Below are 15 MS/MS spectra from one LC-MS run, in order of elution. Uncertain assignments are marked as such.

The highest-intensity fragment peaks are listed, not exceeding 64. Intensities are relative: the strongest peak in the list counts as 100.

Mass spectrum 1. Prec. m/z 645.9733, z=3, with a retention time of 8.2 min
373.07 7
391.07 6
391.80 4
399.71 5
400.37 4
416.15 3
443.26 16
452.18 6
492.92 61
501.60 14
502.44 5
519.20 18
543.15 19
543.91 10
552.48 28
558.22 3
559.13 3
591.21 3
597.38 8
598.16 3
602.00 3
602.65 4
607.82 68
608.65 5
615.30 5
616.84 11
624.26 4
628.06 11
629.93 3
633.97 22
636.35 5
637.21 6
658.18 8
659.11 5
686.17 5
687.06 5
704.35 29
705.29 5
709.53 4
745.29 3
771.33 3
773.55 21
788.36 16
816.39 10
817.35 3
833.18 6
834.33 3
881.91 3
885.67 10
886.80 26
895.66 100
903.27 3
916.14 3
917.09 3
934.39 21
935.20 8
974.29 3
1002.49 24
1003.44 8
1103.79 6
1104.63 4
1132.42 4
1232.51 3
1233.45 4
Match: (tmt)-GQGSVSASVTEGQQN(deam)EQ (90%)
PTMs: a TMT 6/10/11-plex tag on the N-terminus and deamidation on N15
Formula: C74[13C]4H127N22[15N]O34
Calculated monoisotopic mass: 1934.9020 Da
Intensity explained: 67%
Protein's organism: Homo sapiens
Ions assigned: 373.07 is y3-H2O, 391.07 is y3, 443.26 is b8-H2O 2+, 452.18 is b8 2+, 492.92 is b9-H2O 2+, 501.60 is b9 2+, 519.20 is y4, 552.48 is b10 2+, 607.82 is b11-H2O 2+, 616.84 is b11 2+, 636.35 is b12-H2O 2+, 704.35 is y6, 705.29 is y6 13C, 709.53 is b13 2+, 745.29 is b6, 773.55 is b14 2+, 788.36 is a7, 816.39 is b7, 817.35 is b7 13C, 895.66 is b16 2+, 934.39 is y8, 935.20 is y8 13C, 1002.49 is b9, 1003.44 is b9 13C

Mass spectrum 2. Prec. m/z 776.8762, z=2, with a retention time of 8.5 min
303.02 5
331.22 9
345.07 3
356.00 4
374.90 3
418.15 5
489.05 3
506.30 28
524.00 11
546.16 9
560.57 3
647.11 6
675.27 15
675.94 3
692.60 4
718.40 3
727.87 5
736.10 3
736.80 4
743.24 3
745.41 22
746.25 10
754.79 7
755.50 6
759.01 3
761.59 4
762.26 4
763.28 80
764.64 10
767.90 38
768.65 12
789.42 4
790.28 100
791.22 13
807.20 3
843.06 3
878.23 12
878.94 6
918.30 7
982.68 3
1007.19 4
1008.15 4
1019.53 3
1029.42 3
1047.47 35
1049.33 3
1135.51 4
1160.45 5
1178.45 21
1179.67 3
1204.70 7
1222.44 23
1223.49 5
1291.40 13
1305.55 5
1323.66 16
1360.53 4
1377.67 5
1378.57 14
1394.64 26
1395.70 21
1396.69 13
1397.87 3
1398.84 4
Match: (tmt)-TSQEDQEMLSR (99%)
PTMs: a TMT 6/10/11-plex tag on the N-terminus
Formula: C59[13C]4H106N17[15N]O25S
Calculated monoisotopic mass: 1551.7402 Da
Intensity explained: 62%
Protein's organism: Homo sapiens
Ions assigned: 331.22 is b1, 418.15 is b2, 506.30 is y4, 546.16 is b3, 675.27 is b4, 762.26 is a5, 763.28 is y6, 767.90 is precursor-H2O 2+, 790.28 is b5, 791.22 is b5 13C, 878.23 is y7, 918.30 is b6, 1029.42 is b7-H2O, 1047.47 is b7, 1135.51 is y9, 1160.45 is b8-H2O, 1178.45 is b8, 1222.44 is y10, 1223.49 is y10 13C, 1291.40 is b9, 1360.53 is b10-H2O, 1378.57 is b10

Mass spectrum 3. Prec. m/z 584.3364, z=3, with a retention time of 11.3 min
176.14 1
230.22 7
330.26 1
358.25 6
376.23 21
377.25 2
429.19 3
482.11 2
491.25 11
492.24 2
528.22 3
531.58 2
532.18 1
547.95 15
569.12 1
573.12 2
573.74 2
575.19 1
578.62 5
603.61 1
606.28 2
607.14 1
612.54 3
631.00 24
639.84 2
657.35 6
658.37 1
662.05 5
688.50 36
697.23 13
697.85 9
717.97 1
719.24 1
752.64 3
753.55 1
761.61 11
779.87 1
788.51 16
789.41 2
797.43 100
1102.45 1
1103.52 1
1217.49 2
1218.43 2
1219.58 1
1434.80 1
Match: (tmt)-QAVEMK(tmt)N(deam)DK(tmt) (98%)
PTMs: a TMT 6/10/11-plex tag on the N-terminus, a TMT 6/10/11-plex tag on K6, deamidation on N7 and a TMT 6/10/11-plex tag on K9
Formula: C67[13C]12H134N15[15N]3O23S
Calculated monoisotopic mass: 1749.9904 Da
Intensity explained: 51%
Protein's organism: Homo sapiens
Ions assigned: 376.23 is y1, 377.25 is y1 13C, 429.19 is b2, 491.25 is y2, 492.24 is y2 13C, 528.22 is b3, 547.95 is y5 2+, 578.62 is precursor-H2O 3+, 606.28 is y3, 607.14 is y3 13C, 612.54 is y6 2+, 631.00 is b7 2+, 657.35 is b4, 658.37 is b4 13C, 662.05 is y7 2+, 688.50 is b8 2+, 697.23 is y8 2+, 788.51 is b5, 789.41 is b5 13C

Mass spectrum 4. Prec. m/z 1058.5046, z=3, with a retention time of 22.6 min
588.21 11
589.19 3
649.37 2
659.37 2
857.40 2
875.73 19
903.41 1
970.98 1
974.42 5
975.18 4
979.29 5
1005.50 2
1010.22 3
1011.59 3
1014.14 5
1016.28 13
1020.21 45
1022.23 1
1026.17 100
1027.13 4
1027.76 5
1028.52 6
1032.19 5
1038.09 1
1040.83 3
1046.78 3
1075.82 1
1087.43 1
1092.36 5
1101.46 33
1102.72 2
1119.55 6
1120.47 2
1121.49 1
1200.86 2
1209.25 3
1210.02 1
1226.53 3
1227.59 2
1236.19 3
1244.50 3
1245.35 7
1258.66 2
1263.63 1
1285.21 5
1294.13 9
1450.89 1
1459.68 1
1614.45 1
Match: no reliable match

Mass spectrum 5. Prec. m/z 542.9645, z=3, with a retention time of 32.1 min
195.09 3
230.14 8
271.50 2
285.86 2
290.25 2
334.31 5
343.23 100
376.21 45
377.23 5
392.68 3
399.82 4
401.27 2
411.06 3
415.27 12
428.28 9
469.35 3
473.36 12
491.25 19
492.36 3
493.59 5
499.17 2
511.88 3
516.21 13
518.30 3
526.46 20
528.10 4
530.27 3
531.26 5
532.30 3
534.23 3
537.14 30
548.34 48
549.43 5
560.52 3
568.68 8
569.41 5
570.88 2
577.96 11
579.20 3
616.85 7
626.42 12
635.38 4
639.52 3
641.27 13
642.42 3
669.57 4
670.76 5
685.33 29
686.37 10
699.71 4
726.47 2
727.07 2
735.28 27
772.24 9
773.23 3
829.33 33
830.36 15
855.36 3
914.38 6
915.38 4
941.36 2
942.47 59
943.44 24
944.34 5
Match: (tmt)-GWPAMGIHGDK(tmt) (99%)
PTMs: a TMT 6/10/11-plex tag on the N-terminus and a TMT 6/10/11-plex tag on K11
Formula: C68[13C]8H117N17[15N]2O18S
Calculated monoisotopic mass: 1625.8754 Da
Intensity explained: 74%
Protein's organism: Homo sapiens
Ions assigned: 343.23 is y4 2+, 376.21 is y1, 377.23 is y1 13C, 399.82 is y5 2+, 415.27 is b6 2+, 428.28 is y6 2+, 473.36 is b2 or y2-H2O, 491.25 is y2, 492.36 is y2 13C, 530.27 is y3-H2O, 537.14 is precursor-H2O 3+, 548.34 is y3, 549.43 is y3 13C, 577.96 is y9 2+, 626.42 is b10 2+, 641.27 is b4, 642.42 is b4 13C, 670.76 is y10 2+, 685.33 is y4, 686.37 is y4 13C, 772.24 is b5, 773.23 is b5 13C, 829.33 is b6, 830.36 is b6 13C, 855.36 is y6, 942.47 is b7, 943.44 is b7 13C

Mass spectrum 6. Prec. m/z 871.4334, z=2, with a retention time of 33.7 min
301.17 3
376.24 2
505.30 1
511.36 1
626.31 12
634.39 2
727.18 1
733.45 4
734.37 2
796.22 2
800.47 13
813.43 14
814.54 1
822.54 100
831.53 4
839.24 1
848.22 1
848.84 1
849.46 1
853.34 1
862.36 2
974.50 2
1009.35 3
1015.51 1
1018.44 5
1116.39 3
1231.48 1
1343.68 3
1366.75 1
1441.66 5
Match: (tmt)-APIDTS(ph)DVEEK(tmt) (95%)
PTMs: a TMT 6/10/11-plex tag on the N-terminus, phosphorylation on S6 and a TMT 6/10/11-plex tag on K11
Formula: C66[13C]8H123N14[15N]2O29P
Calculated monoisotopic mass: 1740.8589 Da
Intensity explained: 76%
Protein's organism: Homo sapiens
Ions assigned: 301.17 is b1, 376.24 is y1, 505.30 is y2, 626.31 is b4, 634.39 is y3, 733.45 is y4, 734.37 is y4 13C, 822.54 is precursor-H3PO4 2+, 831.53 is y5-NH3, 1009.35 is b7, 1018.44 is y7-H3PO4, 1116.39 is y7, 1343.68 is y10-H3PO4, 1441.66 is y10

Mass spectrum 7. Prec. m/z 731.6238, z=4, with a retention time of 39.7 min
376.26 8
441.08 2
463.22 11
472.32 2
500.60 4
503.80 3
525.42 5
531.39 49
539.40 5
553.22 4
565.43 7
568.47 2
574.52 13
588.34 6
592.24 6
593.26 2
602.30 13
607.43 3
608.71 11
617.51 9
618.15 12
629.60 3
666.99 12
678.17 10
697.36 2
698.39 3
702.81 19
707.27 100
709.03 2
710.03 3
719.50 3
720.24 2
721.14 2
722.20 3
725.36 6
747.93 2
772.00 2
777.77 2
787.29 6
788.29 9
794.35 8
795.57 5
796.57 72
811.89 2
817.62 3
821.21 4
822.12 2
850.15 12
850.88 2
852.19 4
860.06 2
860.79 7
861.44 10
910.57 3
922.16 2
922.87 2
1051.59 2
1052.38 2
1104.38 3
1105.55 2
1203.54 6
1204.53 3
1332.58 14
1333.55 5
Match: (tmt)-LEGPVS(ph)PDVEPGK(tmt)EETEESK(tmt) (95%)
PTMs: a TMT 6/10/11-plex tag on the N-terminus, phosphorylation on S6, a TMT 6/10/11-plex tag on K13 and a TMT 6/10/11-plex tag on K20
Formula: C115[13C]12H207N25[15N]3O47P
Calculated monoisotopic mass: 2922.4720 Da
Intensity explained: 68%
Protein's organism: Homo sapiens
Ions assigned: 376.26 is y1, 463.22 is y2, 531.39 is y10 3+, 574.52 is y11 3+, 592.24 is y3, 593.26 is y3 13C, 602.30 is b9 2+, 618.15 is b10-H3PO4 2+, 666.99 is b10 2+, 678.17 is y14 3+, 707.27 is precursor-H3PO4 4+, 719.50 is y8 2+, 725.36 is b5, 794.35 is b6-H3PO4, 796.57 is y10 2+, 861.44 is y11 2+ or y19 3+, 910.57 is y12 2+, 1104.38 is b8, 1105.55 is b9-H3PO4, 1203.54 is b9, 1204.53 is b9 13C, 1332.58 is b10, 1333.55 is b10 13C

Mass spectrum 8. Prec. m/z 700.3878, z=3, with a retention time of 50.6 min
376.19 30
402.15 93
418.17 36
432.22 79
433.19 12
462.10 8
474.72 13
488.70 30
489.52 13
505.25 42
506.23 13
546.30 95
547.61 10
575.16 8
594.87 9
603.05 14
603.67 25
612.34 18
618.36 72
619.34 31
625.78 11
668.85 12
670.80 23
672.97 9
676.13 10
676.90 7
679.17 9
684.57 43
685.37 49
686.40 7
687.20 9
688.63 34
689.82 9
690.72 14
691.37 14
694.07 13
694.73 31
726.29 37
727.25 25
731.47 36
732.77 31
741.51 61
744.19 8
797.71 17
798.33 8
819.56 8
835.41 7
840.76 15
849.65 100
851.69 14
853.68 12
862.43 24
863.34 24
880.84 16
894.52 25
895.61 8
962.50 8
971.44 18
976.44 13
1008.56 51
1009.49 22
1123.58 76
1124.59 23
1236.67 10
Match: (tmt)-GDPIGGHIN(deam)NYLLEK(tmt) (90%); (tmt)-GDPIGGHINN(deam)YLLEK(tmt) (5%)
The peaks do not settle the modification site.
PTMs: a TMT 6/10/11-plex tag on the N-terminus, deamidation on N9 and a TMT 6/10/11-plex tag on K15
Formula: C89[13C]8H153N21[15N]2O28
Calculated monoisotopic mass: 2098.1465 Da
Intensity explained: 66%
Protein's organism: Homo sapiens
Ions assigned (top candidate): 376.19 is y1, 402.15 is b2, 432.22 is b7 2+, 488.70 is b8 2+, 505.25 is y2, 506.23 is y2 13C, 546.30 is b9 2+, 612.34 is b4, 618.36 is y3, 619.34 is y3 13C, 684.57 is b11 2+, 687.20 is y9 2+, 694.73 is precursor-H2O 3+, 726.29 is b6, 731.47 is y4, 741.51 is b12 2+, 798.33 is b13 2+, 835.41 is a7, 849.65 is y13 2+, 862.43 is b14 2+, 894.52 is y5, 895.61 is y5 13C, 976.44 is b8, 1008.56 is y6, 1009.49 is y6 13C, 1123.58 is y7, 1124.59 is y7 13C, 1236.67 is y8

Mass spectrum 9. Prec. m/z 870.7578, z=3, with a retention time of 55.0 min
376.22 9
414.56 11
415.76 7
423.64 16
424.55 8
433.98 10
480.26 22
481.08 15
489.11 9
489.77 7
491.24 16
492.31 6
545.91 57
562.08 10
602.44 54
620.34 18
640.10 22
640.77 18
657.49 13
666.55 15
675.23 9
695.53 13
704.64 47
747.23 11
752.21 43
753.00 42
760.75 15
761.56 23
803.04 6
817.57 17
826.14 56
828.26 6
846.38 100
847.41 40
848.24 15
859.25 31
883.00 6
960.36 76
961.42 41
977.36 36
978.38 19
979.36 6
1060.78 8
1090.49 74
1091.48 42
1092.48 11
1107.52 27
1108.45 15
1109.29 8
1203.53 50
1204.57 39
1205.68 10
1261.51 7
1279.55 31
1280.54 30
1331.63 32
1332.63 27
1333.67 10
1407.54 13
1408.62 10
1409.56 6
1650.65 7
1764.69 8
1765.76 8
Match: (tmt)-MEEQTEILQN(deam)GFNPEEDK(tmt) (70%); (tmt)-MEEQTEILQNGFN(deam)PEEDK(tmt) (20%)
The peaks do not settle the modification site.
Protein's organism: Homo sapiens
Ions assigned (top candidate): 376.22 is y1, 423.64 is y5 2+, 491.24 is y2, 492.31 is y2 13C, 545.91 is b7 2+, 602.44 is b8 2+, 620.34 is y3, 640.10 is y9 2+, 657.49 is b9-H2O 2+, 666.55 is b9 2+, 695.53 is y10-H2O 2+, 704.64 is y10 2+, 747.23 is b4, 752.21 is b11 2+, 760.75 is y11 2+, 817.57 is y12 2+, 826.14 is b12 2+, 828.26 is y5-H2O, 846.38 is y5, 847.41 is y5 13C, 883.00 is b13 2+, 960.36 is y6, 961.42 is y6 13C, 977.36 is b6, 978.38 is b6 13C, 1090.49 is b7, 1091.48 is b7 13C, 1107.52 is y7, 1108.45 is y7 13C, 1203.53 is b8, 1204.57 is b8 13C, 1261.51 is y9-H2O, 1279.55 is y9, 1280.54 is y9 13C, 1331.63 is b9, 1332.63 is b9 13C, 1407.54 is y10, 1408.62 is y10 13C, 1650.65 is b12, 1764.69 is b13, 1765.76 is b13 13C

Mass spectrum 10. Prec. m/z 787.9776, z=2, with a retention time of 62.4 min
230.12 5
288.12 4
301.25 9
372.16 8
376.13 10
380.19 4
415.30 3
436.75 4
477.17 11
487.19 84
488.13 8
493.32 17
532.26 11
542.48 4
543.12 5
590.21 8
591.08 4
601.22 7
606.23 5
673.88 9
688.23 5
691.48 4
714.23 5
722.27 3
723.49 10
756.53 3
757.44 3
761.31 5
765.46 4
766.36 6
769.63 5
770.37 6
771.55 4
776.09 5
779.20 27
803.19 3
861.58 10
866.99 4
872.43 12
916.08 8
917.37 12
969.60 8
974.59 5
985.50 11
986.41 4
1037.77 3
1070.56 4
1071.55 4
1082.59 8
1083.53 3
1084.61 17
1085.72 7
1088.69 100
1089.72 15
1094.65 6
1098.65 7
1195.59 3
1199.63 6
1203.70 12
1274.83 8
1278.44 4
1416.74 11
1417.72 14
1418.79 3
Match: (tmt)-AAN(deam)NIASLLTK(tmt) (85%); (tmt)-AANN(deam)IASLLTK(tmt) (10%)
The peaks do not settle the modification site.
PTMs: a TMT 6/10/11-plex tag on the N-terminus, deamidation on N3 and a TMT 6/10/11-plex tag on K11
Formula: C64[13C]8H125N15[15N]2O21
Calculated monoisotopic mass: 1573.9445 Da
Intensity explained: 59%
Protein's organism: Homo sapiens
Ions assigned (top candidate): 301.25 is b1, 372.16 is b2, 376.13 is y1, 477.17 is y2, 487.19 is b3, 488.13 is b3 13C, 590.21 is y3, 601.22 is b4, 714.23 is b5, 779.20 is precursor-H2O 2+, 861.58 is y6, 872.43 is b7, 974.59 is y7, 985.50 is b8, 986.41 is b8 13C, 1071.55 is y8-NH3, 1088.69 is y8, 1089.72 is y8 13C, 1098.65 is b9, 1199.63 is b10, 1203.70 is y9, 1274.83 is y10

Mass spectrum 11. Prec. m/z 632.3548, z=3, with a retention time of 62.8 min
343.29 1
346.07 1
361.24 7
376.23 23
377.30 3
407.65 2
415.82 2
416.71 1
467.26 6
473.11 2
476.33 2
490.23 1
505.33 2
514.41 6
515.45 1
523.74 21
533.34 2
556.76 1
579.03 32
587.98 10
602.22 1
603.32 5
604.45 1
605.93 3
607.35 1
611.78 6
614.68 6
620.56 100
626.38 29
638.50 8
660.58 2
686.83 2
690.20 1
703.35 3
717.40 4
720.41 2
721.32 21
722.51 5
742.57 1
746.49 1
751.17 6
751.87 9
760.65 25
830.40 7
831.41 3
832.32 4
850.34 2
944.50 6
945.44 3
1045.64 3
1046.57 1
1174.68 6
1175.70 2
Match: (tmt)-LFIGGLNTETN(deam)EK(tmt) (95%)
PTMs: a TMT 6/10/11-plex tag on the N-terminus, deamidation on N11 and a TMT 6/10/11-plex tag on K13
Formula: C79[13C]8H141N17[15N]2O27
Calculated monoisotopic mass: 1894.0453 Da
Intensity explained: 60%
Ions assigned: 361.24 is y4 2+, 376.23 is y1, 377.30 is y1 13C, 467.26 is y6-H2O 2+, 514.41 is b8-H2O 2+, 523.74 is b8 2+, 579.03 is b9-H2O 2+, 587.98 is b9 2+, 603.32 is b3, 604.45 is b3 13C, 626.38 is precursor-H2O 3+, 717.40 is b5, 721.32 is y4, 722.51 is y4 13C, 751.87 is b12-H2O 2+ or b12-NH3 2+, 760.65 is b12 2+, 830.40 is b6, 831.41 is b6 13C, 832.32 is y5-H2O, 944.50 is b7, 945.44 is b7 13C, 1045.64 is b8, 1046.57 is b8 13C, 1174.68 is b9, 1175.70 is b9 13C

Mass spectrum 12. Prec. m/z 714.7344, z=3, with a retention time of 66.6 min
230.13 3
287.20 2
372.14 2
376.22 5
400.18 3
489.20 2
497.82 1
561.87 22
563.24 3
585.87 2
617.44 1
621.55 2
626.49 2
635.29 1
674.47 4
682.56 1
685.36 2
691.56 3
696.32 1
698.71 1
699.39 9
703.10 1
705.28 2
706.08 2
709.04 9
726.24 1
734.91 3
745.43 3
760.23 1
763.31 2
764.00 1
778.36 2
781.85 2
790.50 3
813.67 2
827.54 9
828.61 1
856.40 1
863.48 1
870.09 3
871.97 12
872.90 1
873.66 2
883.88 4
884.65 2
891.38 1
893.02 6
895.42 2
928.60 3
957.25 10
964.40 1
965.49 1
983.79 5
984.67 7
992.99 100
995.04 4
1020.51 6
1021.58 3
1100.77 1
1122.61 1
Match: not identified

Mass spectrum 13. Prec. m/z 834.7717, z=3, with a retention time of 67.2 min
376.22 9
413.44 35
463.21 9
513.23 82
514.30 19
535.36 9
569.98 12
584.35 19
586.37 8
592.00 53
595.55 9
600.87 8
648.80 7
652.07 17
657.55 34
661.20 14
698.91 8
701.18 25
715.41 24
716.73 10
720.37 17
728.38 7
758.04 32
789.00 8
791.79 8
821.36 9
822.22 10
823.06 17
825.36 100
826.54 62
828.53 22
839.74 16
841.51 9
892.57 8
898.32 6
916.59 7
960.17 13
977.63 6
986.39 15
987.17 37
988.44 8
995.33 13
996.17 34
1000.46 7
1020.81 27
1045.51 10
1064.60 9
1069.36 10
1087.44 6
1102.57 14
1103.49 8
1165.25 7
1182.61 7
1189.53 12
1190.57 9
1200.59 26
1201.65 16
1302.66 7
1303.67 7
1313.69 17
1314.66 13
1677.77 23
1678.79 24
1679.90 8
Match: (tmt)-ENLELN(deam)GSILSGGYPGSAPLQR (95%)
PTMs: a TMT 6/10/11-plex tag on the N-terminus and deamidation on N6
Formula: C106[13C]4H177N28[15N]O37
Calculated monoisotopic mass: 2501.2965 Da
Intensity explained: 69%
Protein's organism: Homo sapiens
Ions assigned: 413.44 is y8 2+, 513.23 is y4, 514.30 is y4 13C, 584.35 is y5, 586.37 is b3, 595.55 is y12 2+, 600.87 is b9 2+, 652.07 is y13 2+, 657.55 is b10 2+, 701.18 is b11 2+, 715.41 is b4, 720.37 is b12-H2O 2+, 728.38 is y7, 758.04 is b13 2+, 825.36 is y8, 826.54 is y8 13C, 828.53 is b5, 839.74 is b14 2+, 916.59 is b16 2+, 960.17 is b17 2+, 986.39 is b18-H2O 2+, 988.44 is y9, 995.33 is b18 2+, 1000.46 is b7, 1045.51 is y10, 1087.44 is b8, 1102.57 is y11, 1103.49 is y11 13C, 1182.61 is b9-H2O, 1189.53 is y12, 1190.57 is y12 13C, 1200.59 is b9, 1201.65 is b9 13C, 1302.66 is y13, 1313.69 is b10, 1314.66 is b10 13C, 1677.77 is b14, 1678.79 is b14 13C

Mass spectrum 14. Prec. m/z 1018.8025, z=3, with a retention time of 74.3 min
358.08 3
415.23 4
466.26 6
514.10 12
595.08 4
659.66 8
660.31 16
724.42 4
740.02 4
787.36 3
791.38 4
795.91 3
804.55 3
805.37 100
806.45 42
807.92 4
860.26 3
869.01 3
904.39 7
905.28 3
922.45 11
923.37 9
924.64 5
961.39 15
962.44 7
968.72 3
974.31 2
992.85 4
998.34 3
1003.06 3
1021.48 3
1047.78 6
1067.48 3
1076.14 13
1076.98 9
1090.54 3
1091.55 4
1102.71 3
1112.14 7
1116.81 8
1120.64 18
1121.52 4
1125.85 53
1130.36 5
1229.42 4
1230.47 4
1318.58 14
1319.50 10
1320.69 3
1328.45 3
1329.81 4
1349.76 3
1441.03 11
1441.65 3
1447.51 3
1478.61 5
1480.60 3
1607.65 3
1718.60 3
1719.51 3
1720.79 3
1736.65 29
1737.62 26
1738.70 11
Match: (tmt)-SPS(ph)PLMVVDNEEEPMEGVPLEQYR (45%); (tmt)-S(ph)PSPLMVVDNEEEPMEGVPLEQYR (45%)
The peaks do not settle the modification site.
Protein's organism: Homo sapiens
Ions assigned (top candidate): 466.26 is y3, 595.08 is y4, 660.31 is b4-H2O or y11 2+, 724.42 is y12 2+, 787.36 is y6-H2O, 791.38 is b5, 804.55 is b12 2+, 805.37 is y6, 806.45 is y6 13C, 922.45 is b6, 961.39 is y8, 962.44 is y8 13C, 998.34 is b16-H3PO4 2+, 1021.48 is b7, 1076.14 is b17 2+, 1090.54 is y9, 1120.64 is b8, 1121.52 is b8 13C, 1125.85 is b18 2+, 1318.58 is y11, 1319.50 is y11 13C, 1349.76 is b10, 1441.03 is b23 2+, 1447.51 is y12, 1478.61 is b11, 1607.65 is b12, 1718.60 is b13-H2O, 1719.51 is b13-H2O 13C, 1736.65 is b13, 1737.62 is b13 13C

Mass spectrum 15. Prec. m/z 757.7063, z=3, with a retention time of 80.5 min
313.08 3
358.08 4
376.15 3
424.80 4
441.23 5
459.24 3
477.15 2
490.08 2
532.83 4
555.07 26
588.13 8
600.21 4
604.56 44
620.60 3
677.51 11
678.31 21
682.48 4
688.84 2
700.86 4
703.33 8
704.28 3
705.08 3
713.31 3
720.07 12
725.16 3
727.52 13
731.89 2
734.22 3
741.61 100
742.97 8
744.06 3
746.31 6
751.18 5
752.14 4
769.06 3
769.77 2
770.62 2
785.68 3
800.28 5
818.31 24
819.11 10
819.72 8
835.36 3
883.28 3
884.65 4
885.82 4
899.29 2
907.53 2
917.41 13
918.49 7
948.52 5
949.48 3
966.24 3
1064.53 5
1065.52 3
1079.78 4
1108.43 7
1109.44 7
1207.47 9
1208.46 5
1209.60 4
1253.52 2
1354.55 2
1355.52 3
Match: (tmt)-FMQDPMEVFVDDET(-h2o)K(tmt) (55%); (tmt)-FMQDPMEVFVDDE(-h2o)TK(tmt) (20%); (tmt)-FMQDPMEVFVDD(-h2o)ETK(tmt) (10%)
The peaks do not settle the modification site.
Protein's organism: Homo sapiens
Ions assigned (top candidate): 376.15 is y1, 441.23 is y2-H2O, 459.24 is y2, 532.83 is y7 2+, 555.07 is b7 2+, 604.56 is b8 2+, 678.31 is b9 2+, 703.33 is y4, 704.28 is y4 13C, 727.52 is b10 2+, 734.22 is b4-NH3, 800.28 is y5-H2O, 818.31 is y5, 917.41 is y6, 918.49 is y6 13C, 1064.53 is y7, 1065.52 is y7 13C, 1108.43 is b7, 1207.47 is b8, 1208.46 is b8 13C, 1354.55 is b9

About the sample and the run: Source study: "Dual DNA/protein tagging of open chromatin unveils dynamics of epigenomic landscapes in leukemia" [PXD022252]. Species: Homo sapiens. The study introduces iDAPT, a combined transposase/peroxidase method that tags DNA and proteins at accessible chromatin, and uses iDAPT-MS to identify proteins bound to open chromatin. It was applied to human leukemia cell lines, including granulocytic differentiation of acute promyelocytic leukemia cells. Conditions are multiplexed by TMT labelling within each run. Biotin-labelled nuclear lysates enriched on streptavidin beads, on-bead LysC/trypsin digestion, TMT labelling, pooling, basic reversed-phase fractionation into 24 fractions; nanoLC on Accucore C18, Orbitrap Fusion with SPS-MS3 TMT quantification. Sample details: material: nuclear lysate; extract: streptavidin enrichment of biotin-tagged chromatin proteins. The peptides result from digestion with trypsin. MS2 spectra: CID, acquired on LTQ Orbitrap. Fragment tolerance: 0.5 m/z.